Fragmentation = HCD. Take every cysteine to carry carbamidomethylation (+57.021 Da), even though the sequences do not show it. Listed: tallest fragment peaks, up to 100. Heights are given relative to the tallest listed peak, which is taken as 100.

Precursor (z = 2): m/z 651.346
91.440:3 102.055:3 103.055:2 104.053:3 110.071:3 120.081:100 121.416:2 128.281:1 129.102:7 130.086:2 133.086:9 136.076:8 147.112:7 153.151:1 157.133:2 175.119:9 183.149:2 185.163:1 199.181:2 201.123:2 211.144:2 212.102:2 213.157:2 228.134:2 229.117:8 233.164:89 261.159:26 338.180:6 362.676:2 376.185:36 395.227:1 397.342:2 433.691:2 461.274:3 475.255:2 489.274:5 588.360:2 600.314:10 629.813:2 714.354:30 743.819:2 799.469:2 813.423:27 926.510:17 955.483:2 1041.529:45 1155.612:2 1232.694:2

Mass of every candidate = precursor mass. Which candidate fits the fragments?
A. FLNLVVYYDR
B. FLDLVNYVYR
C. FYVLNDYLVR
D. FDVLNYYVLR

Answer: B
Matched b and y ions stand at 3 for A, 10 for B, 1 for C and 2 for D.

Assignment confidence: 99%
Ions assigned:
mz,ion
120.081,immonium F
136.076,immonium Y
175.119,y1
185.163,internal-LV-CO
201.123,internal-LD-CO
213.157,internal-LV
229.117,internal-LD
233.164,a2
261.159,b2
338.180,y2
376.185,b3
461.274,a4
489.274,b4
600.314,y4
714.354,y5
813.423,y6
926.510,y7
1041.529,y8